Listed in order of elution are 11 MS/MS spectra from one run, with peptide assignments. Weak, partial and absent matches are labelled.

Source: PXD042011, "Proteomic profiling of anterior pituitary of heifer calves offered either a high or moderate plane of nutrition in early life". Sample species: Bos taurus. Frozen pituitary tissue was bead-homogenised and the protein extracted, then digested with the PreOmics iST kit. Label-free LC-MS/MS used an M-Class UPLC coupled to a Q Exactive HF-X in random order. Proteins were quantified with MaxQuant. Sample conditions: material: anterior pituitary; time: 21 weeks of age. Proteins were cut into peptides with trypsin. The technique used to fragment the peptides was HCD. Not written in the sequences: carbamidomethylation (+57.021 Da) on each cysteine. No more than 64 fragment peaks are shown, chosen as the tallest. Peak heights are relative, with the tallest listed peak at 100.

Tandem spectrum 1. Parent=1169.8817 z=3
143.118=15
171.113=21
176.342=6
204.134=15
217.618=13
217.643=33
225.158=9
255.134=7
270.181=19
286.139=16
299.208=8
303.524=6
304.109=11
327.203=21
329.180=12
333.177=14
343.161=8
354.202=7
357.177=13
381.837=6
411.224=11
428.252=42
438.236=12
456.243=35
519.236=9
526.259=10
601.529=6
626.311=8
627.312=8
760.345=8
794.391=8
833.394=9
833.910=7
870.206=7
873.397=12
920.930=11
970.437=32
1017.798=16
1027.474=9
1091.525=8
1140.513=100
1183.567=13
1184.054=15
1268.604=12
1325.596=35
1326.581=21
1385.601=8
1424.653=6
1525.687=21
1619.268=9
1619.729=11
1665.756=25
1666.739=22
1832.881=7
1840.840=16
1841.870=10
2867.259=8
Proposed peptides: no confident match

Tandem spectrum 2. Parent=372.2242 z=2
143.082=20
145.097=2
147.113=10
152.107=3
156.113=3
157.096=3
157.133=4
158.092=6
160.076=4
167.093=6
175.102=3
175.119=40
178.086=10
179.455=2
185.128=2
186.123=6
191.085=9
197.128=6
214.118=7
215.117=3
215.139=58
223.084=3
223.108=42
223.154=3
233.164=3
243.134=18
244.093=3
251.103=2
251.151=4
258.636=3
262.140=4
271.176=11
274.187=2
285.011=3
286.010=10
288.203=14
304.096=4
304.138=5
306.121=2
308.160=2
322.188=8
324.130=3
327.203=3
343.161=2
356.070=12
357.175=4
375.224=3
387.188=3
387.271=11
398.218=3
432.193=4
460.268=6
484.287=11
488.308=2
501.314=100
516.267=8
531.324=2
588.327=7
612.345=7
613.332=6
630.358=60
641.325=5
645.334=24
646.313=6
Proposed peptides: no confident match

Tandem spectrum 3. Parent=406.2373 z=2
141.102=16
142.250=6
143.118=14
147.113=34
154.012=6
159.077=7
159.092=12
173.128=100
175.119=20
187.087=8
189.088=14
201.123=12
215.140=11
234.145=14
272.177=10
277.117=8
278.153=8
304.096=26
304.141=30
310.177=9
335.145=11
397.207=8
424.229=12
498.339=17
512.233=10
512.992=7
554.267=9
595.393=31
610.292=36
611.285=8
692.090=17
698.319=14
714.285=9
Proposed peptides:
* SAKKYSK: 0.35
* another sequence or form: 0.65
Peak assignments: 147.113 -> y1, 234.145 -> y2, 397.207 -> y3, 159.077 -> b2

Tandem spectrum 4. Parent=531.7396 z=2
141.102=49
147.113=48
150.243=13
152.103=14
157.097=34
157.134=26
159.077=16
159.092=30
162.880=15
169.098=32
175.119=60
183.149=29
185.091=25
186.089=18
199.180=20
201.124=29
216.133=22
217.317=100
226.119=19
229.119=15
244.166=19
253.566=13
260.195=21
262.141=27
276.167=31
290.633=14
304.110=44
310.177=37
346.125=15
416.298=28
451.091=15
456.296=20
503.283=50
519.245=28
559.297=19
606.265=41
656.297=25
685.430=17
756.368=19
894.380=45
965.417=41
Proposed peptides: no peptide assigned

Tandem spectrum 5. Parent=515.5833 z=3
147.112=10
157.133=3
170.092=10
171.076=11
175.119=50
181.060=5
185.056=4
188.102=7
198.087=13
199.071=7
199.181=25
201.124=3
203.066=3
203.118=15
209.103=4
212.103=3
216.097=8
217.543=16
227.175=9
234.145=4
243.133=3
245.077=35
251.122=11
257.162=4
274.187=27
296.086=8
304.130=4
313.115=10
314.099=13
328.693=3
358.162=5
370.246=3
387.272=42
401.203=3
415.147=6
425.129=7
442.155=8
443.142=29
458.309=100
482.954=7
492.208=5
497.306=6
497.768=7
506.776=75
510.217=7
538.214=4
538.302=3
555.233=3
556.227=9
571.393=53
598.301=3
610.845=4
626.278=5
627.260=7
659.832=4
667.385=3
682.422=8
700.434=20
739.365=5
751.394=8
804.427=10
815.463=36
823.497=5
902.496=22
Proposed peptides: no peptide assigned
Seems to contain ions of: QSDELALVR, charge 2, m/z 515.78; its peaks: 175.119 -> y1, 216.097 -> b2, 274.187 -> y2, 387.272 -> y3, 458.309 -> y4, 571.393 -> y5, 700.434 -> y6, 815.463 -> y7, 902.496 -> y8

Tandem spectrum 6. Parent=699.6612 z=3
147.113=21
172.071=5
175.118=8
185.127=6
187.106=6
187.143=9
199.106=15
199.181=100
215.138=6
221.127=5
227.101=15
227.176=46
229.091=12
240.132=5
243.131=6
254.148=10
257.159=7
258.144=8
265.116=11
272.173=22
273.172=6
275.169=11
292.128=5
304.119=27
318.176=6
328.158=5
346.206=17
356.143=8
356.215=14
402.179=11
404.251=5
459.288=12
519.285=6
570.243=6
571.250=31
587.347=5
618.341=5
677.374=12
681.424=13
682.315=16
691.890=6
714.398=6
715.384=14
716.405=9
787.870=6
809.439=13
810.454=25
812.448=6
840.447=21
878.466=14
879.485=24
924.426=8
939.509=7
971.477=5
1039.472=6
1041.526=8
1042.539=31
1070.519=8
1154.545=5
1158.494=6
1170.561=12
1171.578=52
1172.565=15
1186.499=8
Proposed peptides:
* IQCPNQGCEAVYSSVSGLK: 0.80
* another sequence or form: 0.20
Peak assignments: 147.113 -> y1, 840.447 -> y8, 677.374 -> y7, 402.179 -> b3, 939.509 -> y9, 404.251 -> y4

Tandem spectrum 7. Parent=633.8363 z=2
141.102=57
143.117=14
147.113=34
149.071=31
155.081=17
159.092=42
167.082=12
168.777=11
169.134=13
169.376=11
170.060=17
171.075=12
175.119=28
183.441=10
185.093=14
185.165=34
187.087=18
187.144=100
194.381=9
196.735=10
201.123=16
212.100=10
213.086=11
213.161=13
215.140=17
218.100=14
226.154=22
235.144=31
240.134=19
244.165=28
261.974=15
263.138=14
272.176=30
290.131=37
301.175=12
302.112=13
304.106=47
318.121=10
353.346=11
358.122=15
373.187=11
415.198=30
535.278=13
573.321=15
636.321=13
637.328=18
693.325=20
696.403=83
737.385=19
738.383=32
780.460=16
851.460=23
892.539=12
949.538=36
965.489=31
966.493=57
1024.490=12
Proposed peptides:
* WMGPVPPAVNAK: 0.65
* another sequence or form: 0.35
Peak assignments: 696.403 -> y7, 159.092 -> W immonium, 290.131 -> a2, 949.538 -> y10, 147.113 -> y1, 201.123 -> y2-NH3, 892.539 -> y9, 318.121 -> b2

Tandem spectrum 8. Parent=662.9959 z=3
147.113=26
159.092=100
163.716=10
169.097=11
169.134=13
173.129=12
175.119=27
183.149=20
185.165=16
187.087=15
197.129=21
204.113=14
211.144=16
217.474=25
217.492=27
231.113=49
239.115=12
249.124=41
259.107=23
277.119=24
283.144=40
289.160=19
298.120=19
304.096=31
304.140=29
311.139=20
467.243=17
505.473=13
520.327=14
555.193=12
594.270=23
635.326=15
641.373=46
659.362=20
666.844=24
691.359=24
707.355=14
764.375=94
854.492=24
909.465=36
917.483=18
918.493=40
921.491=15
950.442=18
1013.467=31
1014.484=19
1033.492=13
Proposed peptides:
* RFYPAEWQAFTDSLQK: 0.90
Molecular formula: C93H131N23O26
Peak assignments: 159.092 -> W immonium, 764.375 -> b6, 909.465 -> y8, 147.113 -> y1, 691.359 -> y6, 950.442 -> b7, 467.243 -> b3, 635.326 -> b5

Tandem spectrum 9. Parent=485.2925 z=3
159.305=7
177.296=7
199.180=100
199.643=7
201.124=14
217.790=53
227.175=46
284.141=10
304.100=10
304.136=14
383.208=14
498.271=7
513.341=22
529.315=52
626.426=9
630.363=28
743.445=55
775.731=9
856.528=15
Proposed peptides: none found

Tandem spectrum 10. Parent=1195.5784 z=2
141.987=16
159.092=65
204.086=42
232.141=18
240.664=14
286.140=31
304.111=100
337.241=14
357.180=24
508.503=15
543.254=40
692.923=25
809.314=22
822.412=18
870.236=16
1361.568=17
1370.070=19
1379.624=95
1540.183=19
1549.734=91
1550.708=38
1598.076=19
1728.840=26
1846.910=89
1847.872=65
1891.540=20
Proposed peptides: unassigned

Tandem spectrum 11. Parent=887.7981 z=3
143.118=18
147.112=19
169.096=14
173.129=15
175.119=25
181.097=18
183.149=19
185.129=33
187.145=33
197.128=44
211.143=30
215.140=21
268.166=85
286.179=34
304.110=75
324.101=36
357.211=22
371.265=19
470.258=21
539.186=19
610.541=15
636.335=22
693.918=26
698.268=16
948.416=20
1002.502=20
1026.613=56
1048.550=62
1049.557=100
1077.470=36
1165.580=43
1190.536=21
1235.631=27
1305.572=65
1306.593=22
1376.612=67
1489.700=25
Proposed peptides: unidentified